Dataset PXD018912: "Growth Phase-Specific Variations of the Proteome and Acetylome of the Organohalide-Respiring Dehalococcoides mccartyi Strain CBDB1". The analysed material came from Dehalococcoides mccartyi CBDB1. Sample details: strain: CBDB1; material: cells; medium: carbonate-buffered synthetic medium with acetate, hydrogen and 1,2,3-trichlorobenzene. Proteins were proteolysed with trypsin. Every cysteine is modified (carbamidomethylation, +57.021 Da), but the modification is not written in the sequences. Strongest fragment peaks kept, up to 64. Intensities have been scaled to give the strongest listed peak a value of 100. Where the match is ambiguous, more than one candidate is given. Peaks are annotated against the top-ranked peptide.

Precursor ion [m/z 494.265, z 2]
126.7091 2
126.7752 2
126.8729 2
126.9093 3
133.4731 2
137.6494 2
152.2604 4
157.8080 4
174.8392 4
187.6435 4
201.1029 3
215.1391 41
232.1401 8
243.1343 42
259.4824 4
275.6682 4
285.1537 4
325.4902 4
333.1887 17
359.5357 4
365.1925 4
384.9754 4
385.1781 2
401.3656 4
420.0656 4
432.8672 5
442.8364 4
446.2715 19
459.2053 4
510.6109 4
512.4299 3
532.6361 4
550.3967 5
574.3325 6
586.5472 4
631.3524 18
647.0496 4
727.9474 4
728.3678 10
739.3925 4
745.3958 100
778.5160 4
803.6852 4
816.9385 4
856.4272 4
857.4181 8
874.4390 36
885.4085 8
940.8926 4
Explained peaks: 232.1401 is y2, 333.1887 is y3, 446.2715 is y4, 574.3325 is y5, 631.3524 is y6, 745.3958 is y7, 874.4390 is y8, 243.1343 is b2, 728.3678 is y7-NH3, 856.4272 is y8-H2O, 857.4181 is y8-NH3, 215.1391 is a2
Top hit: IENGQITGR - firm
Molecular formula: C40H70N14O15
Taxon: Dehalococcoides mccartyi
Measured neutral mass: 986.515 Da
Order not shown by the fragments: G8-R9